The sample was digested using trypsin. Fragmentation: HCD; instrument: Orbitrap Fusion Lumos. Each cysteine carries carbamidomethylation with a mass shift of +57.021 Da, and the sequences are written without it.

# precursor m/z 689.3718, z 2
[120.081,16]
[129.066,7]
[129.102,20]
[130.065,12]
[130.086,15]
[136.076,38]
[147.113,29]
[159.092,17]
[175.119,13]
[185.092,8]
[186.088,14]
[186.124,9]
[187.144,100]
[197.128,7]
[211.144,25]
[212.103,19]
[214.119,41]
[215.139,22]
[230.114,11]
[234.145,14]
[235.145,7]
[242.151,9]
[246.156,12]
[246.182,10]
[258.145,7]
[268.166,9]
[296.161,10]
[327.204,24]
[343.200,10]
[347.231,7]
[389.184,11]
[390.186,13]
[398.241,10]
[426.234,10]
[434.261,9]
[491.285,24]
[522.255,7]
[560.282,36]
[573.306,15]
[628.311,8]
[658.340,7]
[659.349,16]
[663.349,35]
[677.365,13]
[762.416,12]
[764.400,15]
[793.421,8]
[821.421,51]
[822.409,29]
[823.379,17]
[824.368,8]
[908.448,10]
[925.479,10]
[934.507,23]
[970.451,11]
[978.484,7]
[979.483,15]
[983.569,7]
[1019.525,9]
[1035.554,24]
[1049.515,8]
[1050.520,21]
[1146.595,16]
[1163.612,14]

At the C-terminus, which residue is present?
Lysine (K).

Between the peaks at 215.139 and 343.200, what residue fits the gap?
Observed difference: 128.061. Matching residue: glutamine (Q). Residue mass: 128.059.

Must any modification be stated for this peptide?
No, there is none to report.

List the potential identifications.
TIQTLGSWGSLSK (99%)

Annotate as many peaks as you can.
147.113 (y1), 234.145 (y2), 347.231 (y3), 434.261 (y4), 491.285 (y5), 677.365 (y6), 764.400 (y7), 821.421 (y8), 934.507 (y9), 1035.554 (y10), 1163.612 (y11), 215.139 (b2), 343.200 (b3), 129.102 (y1-H2O), 130.086 (y1-NH3), 659.349 (y6-H2O), 1146.595 (y11-NH3), 573.306 (y11-H2O^2+), 197.128 (b2-H2O), 426.234 (b4-H2O), 187.144 (a2), 212.103 (int(QT-H2O)), 230.114 (int(QT)), 242.151 (int(IQ)), 258.145 (int(LGS)), 159.092 (immonium W)

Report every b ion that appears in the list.
b2 and b3.

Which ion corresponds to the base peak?
The ion a2 gives the peak at m/z 187.144; it corresponds to the first 2 residues (TI), charge 1+, minus CO.